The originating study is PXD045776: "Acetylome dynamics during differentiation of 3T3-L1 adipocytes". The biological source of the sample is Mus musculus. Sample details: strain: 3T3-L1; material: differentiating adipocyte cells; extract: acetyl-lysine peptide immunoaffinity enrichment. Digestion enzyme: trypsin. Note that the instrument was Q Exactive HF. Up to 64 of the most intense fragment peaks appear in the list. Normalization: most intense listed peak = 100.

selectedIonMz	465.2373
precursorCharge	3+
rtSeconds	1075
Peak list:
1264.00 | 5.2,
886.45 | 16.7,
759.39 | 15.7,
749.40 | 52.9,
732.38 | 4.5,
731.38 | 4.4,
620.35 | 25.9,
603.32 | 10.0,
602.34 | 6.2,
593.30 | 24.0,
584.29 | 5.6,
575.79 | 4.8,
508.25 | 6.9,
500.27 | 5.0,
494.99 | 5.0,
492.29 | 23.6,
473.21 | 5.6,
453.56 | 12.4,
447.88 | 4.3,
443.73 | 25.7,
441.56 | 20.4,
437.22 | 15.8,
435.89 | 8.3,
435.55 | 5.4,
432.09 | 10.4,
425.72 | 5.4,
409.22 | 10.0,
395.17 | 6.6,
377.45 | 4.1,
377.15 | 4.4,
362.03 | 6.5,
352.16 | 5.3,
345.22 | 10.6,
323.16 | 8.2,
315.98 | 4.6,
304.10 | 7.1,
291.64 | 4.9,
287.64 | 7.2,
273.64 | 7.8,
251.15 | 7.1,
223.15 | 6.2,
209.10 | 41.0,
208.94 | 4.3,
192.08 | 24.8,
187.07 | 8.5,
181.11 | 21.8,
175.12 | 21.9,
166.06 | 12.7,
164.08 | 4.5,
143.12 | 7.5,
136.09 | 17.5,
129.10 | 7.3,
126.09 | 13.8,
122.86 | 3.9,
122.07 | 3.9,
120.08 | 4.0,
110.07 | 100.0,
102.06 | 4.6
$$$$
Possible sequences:
1) AHGELHEQFK(ac)R [high, 99%]
Modified residues: acetylation on K10 | Elemental formula: C61H92N20O18 | Monoisotopic mass: 1392.6898 Da | Error: +0.2 ppm | Share of listed intensity explained: 69% | Cleavages seen: 9 of 10 | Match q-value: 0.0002 | Source protein: Dedicator of cytokinesis protein 7 (Dock7, Q8R1A4) | Location: 1943-1953 | Protein's organism: Mus musculus
Fragment ions: {"110.07": "H immonium", "749.40": "y(5)", "209.10": "b(2)", "620.35": "y(4)", "443.73": "y(6)^2+", "593.30": "y(9)^2+", "492.29": "y(3)", "175.12": "y(1)", "181.11": "a(2)", "441.56": "y(10)^3+", "886.45": "y(6)", "437.22": "int(HGEL)", "126.09": "K(ac)-NH3 immonium", "345.22": "y(2)", "603.32": "y(4)-NH3", "187.07": "int(GE)", "323.16": "b(6)^2+", "143.12": "K(ac) immonium", "251.15": "int(LH)", "508.25": "b(5)", "395.17": "b(4)", "223.15": "int(LH-CO)", "602.34": "y(4)-H2O", "584.29": "y(9)-H2O^2+", "500.27": "y(7)^2+", "102.06": "E immonium", "377.15": "b(4)-H2O", "731.38": "y(5)-H2O", "120.08": "F immonium"}